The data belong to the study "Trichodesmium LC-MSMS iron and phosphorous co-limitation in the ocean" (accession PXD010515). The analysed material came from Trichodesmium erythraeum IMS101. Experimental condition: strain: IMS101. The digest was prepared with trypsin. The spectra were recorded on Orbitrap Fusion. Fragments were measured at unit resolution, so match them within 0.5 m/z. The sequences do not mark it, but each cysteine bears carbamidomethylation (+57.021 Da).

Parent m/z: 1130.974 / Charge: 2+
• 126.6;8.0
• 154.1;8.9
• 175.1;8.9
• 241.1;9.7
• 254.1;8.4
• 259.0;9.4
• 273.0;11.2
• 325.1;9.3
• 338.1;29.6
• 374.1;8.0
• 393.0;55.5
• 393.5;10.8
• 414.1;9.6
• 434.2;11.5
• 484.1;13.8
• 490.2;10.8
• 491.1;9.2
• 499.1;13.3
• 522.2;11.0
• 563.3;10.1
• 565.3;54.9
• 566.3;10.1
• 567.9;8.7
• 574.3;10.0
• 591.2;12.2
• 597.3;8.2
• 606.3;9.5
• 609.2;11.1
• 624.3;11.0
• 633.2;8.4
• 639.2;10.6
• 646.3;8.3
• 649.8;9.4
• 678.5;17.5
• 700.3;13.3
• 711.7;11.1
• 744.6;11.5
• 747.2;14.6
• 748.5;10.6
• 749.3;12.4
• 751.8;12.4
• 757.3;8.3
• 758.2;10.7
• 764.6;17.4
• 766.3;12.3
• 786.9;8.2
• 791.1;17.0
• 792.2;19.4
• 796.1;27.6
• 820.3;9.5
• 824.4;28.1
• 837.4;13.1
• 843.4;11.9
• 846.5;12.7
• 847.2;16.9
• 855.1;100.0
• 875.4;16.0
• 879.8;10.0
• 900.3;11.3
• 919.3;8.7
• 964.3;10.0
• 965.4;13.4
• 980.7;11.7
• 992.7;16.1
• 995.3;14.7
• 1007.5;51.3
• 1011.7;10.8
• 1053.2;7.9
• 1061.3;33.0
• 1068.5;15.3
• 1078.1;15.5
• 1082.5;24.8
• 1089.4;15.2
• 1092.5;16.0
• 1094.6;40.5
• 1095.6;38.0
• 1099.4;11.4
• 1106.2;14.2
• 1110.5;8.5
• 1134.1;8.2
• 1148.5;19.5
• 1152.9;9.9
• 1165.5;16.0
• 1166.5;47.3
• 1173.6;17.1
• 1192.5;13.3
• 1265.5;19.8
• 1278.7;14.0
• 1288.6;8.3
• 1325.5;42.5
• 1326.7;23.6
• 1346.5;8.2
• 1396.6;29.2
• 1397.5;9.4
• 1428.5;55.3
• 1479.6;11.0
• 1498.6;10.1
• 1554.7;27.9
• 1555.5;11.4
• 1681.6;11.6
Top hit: GPNSCTM[Oxidation]TACASGSNAIGDAFR, 0.99
Modifications: oxidation on M7
Intensity explained: 32%
Cleavages seen: 10 of 21
Protein: 3-oxoacyl-[acyl-carrier-protein] synthase 2 (Tery_0451, Q119B4)
Protein positions: 158-179
Organism: Trichodesmium erythraeum
Measured neutral mass: 2259.933 Da
Annotated peaks:
| m/z | ion |
|---|---|
| 175.1 | y1 |
| 241.1 | a3 |
| 338.1 | b4-H2O |
| 393.0 | y3 |
| 490.2 | y4-H2O |
| 499.1 | b5-NH3 |
| 565.3 | y5 |
| 566.3 | y5 13C |
| 678.5 | y6 |
| 747.2 | b7-NH3 |
| 749.3 | y7 |
| 837.4 | a8 |
| 846.5 | y8-NH3 |
| 847.2 | b8-H2O |
| 919.3 | b9-NH3 |
| 1007.5 | y10 |
| 1068.5 | a10 |
| 1094.6 | y11 |
| 1148.5 | y12-NH3 |
| 1165.5 | y12 |
| 1325.5 | y13 |
| 1326.7 | y13 13C |
| 1396.6 | y14 |
| 1397.5 | y14 13C |